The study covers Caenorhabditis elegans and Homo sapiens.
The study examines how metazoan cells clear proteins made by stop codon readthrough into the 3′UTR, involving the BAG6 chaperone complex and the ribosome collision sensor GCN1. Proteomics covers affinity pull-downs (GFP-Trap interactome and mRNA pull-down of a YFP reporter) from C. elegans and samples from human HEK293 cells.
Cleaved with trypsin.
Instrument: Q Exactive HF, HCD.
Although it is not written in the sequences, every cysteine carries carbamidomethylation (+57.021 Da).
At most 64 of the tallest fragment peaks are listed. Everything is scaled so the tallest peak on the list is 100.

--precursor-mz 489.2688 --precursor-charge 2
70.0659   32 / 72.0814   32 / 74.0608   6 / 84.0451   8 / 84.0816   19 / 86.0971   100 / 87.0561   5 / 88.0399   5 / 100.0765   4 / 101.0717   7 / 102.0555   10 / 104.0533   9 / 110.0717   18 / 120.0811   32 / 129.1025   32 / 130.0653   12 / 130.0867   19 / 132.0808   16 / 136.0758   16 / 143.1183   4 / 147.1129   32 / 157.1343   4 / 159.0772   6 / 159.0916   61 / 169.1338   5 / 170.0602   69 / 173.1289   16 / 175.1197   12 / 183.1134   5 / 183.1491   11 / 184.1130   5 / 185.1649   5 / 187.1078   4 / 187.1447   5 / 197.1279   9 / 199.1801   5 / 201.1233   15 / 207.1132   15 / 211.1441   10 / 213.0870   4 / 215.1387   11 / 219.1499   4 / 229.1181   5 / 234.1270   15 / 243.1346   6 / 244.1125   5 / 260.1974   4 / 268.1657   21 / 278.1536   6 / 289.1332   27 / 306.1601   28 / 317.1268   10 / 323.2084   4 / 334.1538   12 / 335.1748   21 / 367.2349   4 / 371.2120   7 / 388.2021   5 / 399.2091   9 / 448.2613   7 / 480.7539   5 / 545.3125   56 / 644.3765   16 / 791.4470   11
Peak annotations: {"immonium P": 70.0659, "immonium V": 72.0814, "immonium K-NH3": 84.0816, "immonium L/I": 86.0971, "immonium M": 104.0533, "immonium F": 120.0811, "y1-H2O": 129.1025, "y1-NH3": 130.0867, "y1": 147.1129, "immonium W": 159.0916, "internal VP-CO": 169.1338, "internal PL-CO": 183.1491, "internal VP": 197.1279, "internal PL": 211.1441, "internal PLG": 268.1657, "y2": 278.1536, "a2": 306.1601, "b2": 334.1538, "y3": 335.1748, "internal VPLG": 367.2349, "internal PLGM": 399.2091, "y4": 448.2613, "p-NH3^2": 480.7539, "y5": 545.3125, "y6": 644.3765, "y7": 791.4470}
Proposed peptides: {"WFVPLGMK": "99%"}
Modifications: none
Elemental formula: C49H72N10O9S
Calculated mass: 976.5204 Da
Backbone bonds with an ion: 7 of 7
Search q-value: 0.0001
Protein: N-acyl-phosphatidylethanolamine-hydrolyzing phospholipase D 2 (nape-2, Q965X9)
Protein positions: 165-172
Organism: Caenorhabditis elegans
Precursor neutral mass: 976.523 Da
Order not fixed by the main ion series: none